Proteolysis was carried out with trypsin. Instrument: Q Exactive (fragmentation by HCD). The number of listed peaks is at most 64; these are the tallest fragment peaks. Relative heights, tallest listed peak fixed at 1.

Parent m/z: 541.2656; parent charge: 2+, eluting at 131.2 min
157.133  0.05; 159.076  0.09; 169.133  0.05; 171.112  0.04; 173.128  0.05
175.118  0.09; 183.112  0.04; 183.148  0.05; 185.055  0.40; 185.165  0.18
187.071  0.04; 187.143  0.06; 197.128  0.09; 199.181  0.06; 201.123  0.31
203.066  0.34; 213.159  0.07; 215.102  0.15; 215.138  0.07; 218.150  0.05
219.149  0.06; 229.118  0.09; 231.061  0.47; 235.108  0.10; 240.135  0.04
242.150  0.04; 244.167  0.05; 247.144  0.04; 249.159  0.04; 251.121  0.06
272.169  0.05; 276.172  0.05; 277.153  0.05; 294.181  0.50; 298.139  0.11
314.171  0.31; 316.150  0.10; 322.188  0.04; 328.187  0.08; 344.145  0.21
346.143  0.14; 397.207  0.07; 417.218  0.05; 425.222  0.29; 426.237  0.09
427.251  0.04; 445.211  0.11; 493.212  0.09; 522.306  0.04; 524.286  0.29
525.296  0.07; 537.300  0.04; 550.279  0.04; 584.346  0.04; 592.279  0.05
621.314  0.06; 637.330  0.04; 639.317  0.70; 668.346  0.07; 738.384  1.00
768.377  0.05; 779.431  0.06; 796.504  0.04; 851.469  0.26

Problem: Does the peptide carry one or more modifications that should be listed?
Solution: Modifications to report: none.

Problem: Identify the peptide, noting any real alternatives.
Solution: DDIVDVMFK
Chance of being right: 99%

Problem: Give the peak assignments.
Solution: {"internal IV-CO": 185.17, "internal DI-CO": 201.12, "a2": 203.07, "internal IV": 213.16, "internal VD": 215.10, "internal DI": 229.12, "b2": 231.06, "y2-H2O": 276.17, "y2-NH3": 277.15, "y2": 294.18, "internal VDV": 314.17, "a3": 316.15, "internal DIV": 328.19, "b3": 344.15, "internal DVM": 346.14, "y3": 425.22, "y7++": 426.24, "internal VDVM": 445.21, "internal DVMF": 493.21, "y4": 524.29, "y5": 639.32, "y6": 738.38, "y7": 851.47}

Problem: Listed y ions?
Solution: y2, y3, y4, y5, y6 and y7.

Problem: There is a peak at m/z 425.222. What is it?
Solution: m/z 425.222 is due to y3, that is, the last 3 residues (MFK), charge 1+.